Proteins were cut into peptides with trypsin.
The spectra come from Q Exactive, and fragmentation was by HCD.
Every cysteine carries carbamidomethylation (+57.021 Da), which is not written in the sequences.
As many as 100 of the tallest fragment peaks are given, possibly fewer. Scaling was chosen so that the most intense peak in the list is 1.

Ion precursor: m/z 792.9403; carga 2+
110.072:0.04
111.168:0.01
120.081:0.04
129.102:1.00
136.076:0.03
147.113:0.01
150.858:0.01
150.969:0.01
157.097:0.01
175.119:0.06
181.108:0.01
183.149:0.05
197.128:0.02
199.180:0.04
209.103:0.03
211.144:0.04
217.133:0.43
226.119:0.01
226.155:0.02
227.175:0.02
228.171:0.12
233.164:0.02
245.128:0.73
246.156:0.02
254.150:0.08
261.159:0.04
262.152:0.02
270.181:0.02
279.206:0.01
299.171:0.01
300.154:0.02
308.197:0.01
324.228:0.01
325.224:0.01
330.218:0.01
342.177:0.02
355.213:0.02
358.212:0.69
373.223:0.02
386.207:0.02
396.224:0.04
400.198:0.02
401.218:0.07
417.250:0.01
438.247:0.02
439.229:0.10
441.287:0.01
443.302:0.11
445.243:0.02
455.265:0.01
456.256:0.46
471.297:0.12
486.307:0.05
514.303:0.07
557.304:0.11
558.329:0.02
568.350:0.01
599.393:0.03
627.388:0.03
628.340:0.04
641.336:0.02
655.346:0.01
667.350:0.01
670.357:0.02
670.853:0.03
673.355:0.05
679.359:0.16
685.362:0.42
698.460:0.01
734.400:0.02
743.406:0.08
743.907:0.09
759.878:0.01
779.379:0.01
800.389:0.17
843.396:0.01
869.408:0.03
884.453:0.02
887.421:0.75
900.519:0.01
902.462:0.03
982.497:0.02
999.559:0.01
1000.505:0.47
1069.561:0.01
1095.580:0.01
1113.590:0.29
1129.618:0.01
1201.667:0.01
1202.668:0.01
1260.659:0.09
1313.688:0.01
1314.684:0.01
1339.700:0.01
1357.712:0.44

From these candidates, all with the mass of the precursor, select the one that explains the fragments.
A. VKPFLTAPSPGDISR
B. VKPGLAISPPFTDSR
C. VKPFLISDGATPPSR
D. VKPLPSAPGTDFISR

Which one? C, VKPFLISDGATPPSR.

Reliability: 99%
What each peak is: {"y1": 175.12, "y2": 262.15, "y4": 456.26, "y5": 557.30, "y6": 628.34, "y7": 685.36, "y8": 800.39, "y9": 887.42, "y10": 1000.51, "y11": 1113.59, "y12": 1260.66, "y13": 1357.71, "y13²⁺": 679.36, "y14²⁺": 743.41, "b2": 228.17, "b3": 325.22, "b6": 698.46, "b8": 900.52, "b11": 1129.62, "y3-NH3": 342.18, "y4-H2O": 438.25, "y4-NH3": 439.23, "y7-H2O": 667.35, "y9-H2O": 869.41, "y10-H2O": 982.50, "y11-H2O": 1095.58, "y13-H2O": 1339.70, "y13-H2O²⁺": 670.36, "y14-H2O²⁺": 734.40, "b2-NH3": 211.14, "b3-NH3": 308.20, "b4-NH3": 455.27, "b5-NH3": 568.35, "LI-CO internal": 199.18, "PF-CO internal": 217.13, "KP internal": 226.16, "LI internal": 227.18, "FL-CO internal": 233.16, "PF internal": 245.13, "FL internal": 261.16, "PFL internal": 358.21, "KPF internal": 373.22, "PFLI internal": 471.30, "KPFL internal": 486.31, "PFLIS internal": 558.33, "PFLISD internal": 673.36, "imm(F)": 120.08, "y13-H2O²⁺ 13C": 670.85, "y14²⁺ 13C": 743.91}
Looks chimeric with: YVHAVAESYGVPVILHTDHAAK (3+), giving y1 147.11, b3 400.20, b6 641.34, y7 779.38, y11 1201.67